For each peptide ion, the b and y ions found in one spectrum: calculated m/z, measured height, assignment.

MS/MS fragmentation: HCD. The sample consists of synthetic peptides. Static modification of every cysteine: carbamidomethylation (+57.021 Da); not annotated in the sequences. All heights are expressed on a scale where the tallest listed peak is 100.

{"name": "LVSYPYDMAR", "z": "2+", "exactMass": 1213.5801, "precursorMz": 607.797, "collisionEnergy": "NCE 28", "msms": [[175.119,4,"y(1)"],[213.160,35,"b(2)"],[246.156,1,"y(2)"],[300.192,16,"b(3)"],[376.673,23,"y(6)++"],[458.205,7,"y(7)++"],[463.255,1,"b(4)"],[492.223,2,"y(4)"],[655.287,5,"y(5)"],[752.340,89,"y(6)"],[915.403,15,"y(7)"],[1002.435,100,"y(8)"],[1101.503,5,"y(9)"]]}

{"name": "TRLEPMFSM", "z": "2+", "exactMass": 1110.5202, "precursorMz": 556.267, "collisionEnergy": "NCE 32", "msms": [[150.058,80,"y(1)"],[237.090,73,"y(2)"],[258.156,4,"b(2)"],[299.171,11,"b(5)++"],[384.159,4,"y(3)"],[438.226,3,"b(7)++"],[481.742,4,"b(8)++"],[500.283,50,"b(4)"],[597.336,15,"b(5)"],[612.252,7,"y(5)"],[728.376,100,"b(6)"],[875.444,67,"b(7)"],[962.476,23,"b(8)"]]}

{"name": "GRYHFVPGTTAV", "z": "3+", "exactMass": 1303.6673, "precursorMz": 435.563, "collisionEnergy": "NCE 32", "msms": [[118.086,35,"y(1)"],[189.123,12,"y(2)"],[214.130,1,"b(2)"],[257.630,3,"b(4)++"],[331.164,19,"b(5)++"],[377.193,1,"b(3)"],[380.698,25,"b(6)++"],[429.224,4,"b(7)++"],[457.735,7,"b(8)++"],[508.259,1,"b(9)++"],[514.252,18,"b(4)"],[661.320,25,"b(5)"],[760.389,100,"b(6)"],[914.463,5,"b(8)"],[1015.511,2,"b(9)"]]}

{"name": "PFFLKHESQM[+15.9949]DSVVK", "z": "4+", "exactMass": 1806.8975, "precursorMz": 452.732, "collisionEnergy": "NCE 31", "msms": [[147.113,100,"y(1)"],[173.128,4,"y(3)++"],[216.644,1,"y(4)++"],[245.128,74,"b(2)"],[246.181,94,"y(2)"],[329.508,4,"b(8)+++"],[345.250,45,"y(3)"],[347.676,2,"y(6)++"],[372.194,3,"b(9)+++"],[385.721,5,"b(6)++"],[392.197,56,"b(3)"],[432.282,69,"y(4)"],[450.242,10,"b(7)++"],[459.548,5,"b(11)+++"],[488.559,2,"b(12)+++"],[493.758,12,"b(8)++"],[505.281,12,"b(4)"],[547.309,72,"y(5)"],[557.788,32,"b(9)++"],[588.272,2,"y(10)++"],[631.305,7,"b(10)++"],[633.376,4,"b(5)"],[652.319,5,"y(11)++"],[688.819,5,"b(11)++"],[694.344,12,"y(6)"],[708.861,2,"y(12)++"],[732.335,4,"b(12)++"],[899.477,4,"b(7)"],[986.509,2,"b(8)"]]}

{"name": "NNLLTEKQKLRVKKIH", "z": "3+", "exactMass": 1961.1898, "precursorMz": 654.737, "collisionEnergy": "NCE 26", "msms": [[156.077,59,"y(1)"],[229.093,57,"b(2)"],[269.161,10,"y(2)"],[342.177,51,"b(3)"],[390.764,2,"y(6)++"],[397.256,5,"y(3)"],[455.261,6,"b(4)"],[556.309,2,"b(5)"],[575.383,6,"y(9)++"],[624.419,2,"y(5)"],[639.430,21,"y(10)++"],[669.896,2,"b(11)++"],[703.951,16,"y(11)++"],[754.475,79,"y(12)++"],[783.478,5,"b(13)++"],[811.017,100,"y(13)++"],[847.525,17,"b(14)++"],[867.559,40,"y(14)++"],[904.067,37,"b(15)++"],[924.581,2,"y(15)++"]]}

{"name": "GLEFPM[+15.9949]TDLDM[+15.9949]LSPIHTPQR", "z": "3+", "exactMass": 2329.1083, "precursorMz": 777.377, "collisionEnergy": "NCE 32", "msms": [[171.113,100,"b(2)"],[175.119,14,"y(1)"],[300.155,74,"b(3)"],[319.672,9,"y(5)++"],[400.230,44,"y(3)"],[424.741,18,"y(7)++"],[468.257,7,"y(8)++"],[501.278,32,"y(4)"],[598.316,6,"y(10)++"],[638.337,35,"y(5)"],[712.372,9,"y(12)++"],[751.421,5,"y(6)"],[769.885,10,"y(13)++"],[820.409,22,"y(14)++"],[848.474,57,"y(7)"],[893.927,8,"y(15)++"],[935.506,28,"y(8)"],[942.453,61,"y(16)++"],[1015.987,7,"y(17)++"],[1048.590,10,"y(9)"],[1195.625,6,"y(10)"],[1310.652,5,"y(11)"]]}

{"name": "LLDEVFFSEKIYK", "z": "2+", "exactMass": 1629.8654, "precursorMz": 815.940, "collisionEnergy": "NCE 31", "msms": [[147.113,39,"y(1)"],[227.175,57,"b(2)"],[310.176,56,"y(2)"],[342.202,66,"b(3)"],[423.260,12,"y(3)"],[471.245,68,"b(4)"],[551.355,12,"y(4)"],[570.313,16,"b(5)"],[680.398,11,"y(5)"],[767.430,57,"y(6)"],[914.498,71,"y(7)"],[1061.567,100,"y(8)"]]}

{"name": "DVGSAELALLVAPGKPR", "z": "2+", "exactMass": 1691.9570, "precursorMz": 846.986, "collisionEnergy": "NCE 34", "msms": [[175.119,14,"y(1)"],[215.103,16,"b(2)"],[272.124,9,"b(3)"],[272.172,25,"y(2)"],[359.156,6,"b(4)"],[430.193,7,"b(5)"],[457.288,6,"y(4)"],[554.341,89,"y(5)"],[559.236,24,"b(6)"],[625.378,86,"y(6)"],[672.320,18,"b(7)"],[724.446,89,"y(7)"],[739.938,5,"y(15)++"],[743.357,32,"b(8)"],[837.531,98,"y(8)"],[856.441,17,"b(9)"],[950.615,90,"y(9)"],[969.525,5,"b(10)"],[1021.652,100,"y(10)"],[1134.736,50,"y(11)"],[1263.778,36,"y(12)"],[1334.815,18,"y(13)"],[1421.848,3,"y(14)"],[1478.869,8,"y(15)"]]}

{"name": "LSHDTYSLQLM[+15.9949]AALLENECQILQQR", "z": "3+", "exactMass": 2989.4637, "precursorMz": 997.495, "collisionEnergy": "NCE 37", "msms": [[175.119,56,"y(1)"],[201.123,3,"b(2)"],[303.178,60,"y(2)"],[338.182,5,"b(3)"],[431.236,100,"y(3)"],[453.209,17,"b(4)"],[523.251,46,"b(9)++"],[544.320,100,"y(4)"],[554.257,27,"b(5)"],[579.793,36,"b(10)++"],[653.311,30,"b(11)++"],[657.404,42,"y(5)"],[688.829,14,"b(12)++"],[717.320,32,"b(6)"],[785.463,37,"y(6)"],[804.352,41,"b(7)"],[917.436,38,"b(8)"],[945.493,69,"y(7)"],[1045.495,93,"b(9)"],[1074.536,37,"y(8)"],[1158.579,40,"b(10)"],[1188.579,90,"y(9)"],[1305.614,4,"b(11)"],[1317.622,92,"y(10)"],[1376.651,6,"b(12)"],[1430.706,62,"y(11)"],[1447.689,7,"b(13)"],[1543.790,29,"y(12)"],[1614.827,15,"y(13)"],[1685.864,6,"y(14)"]]}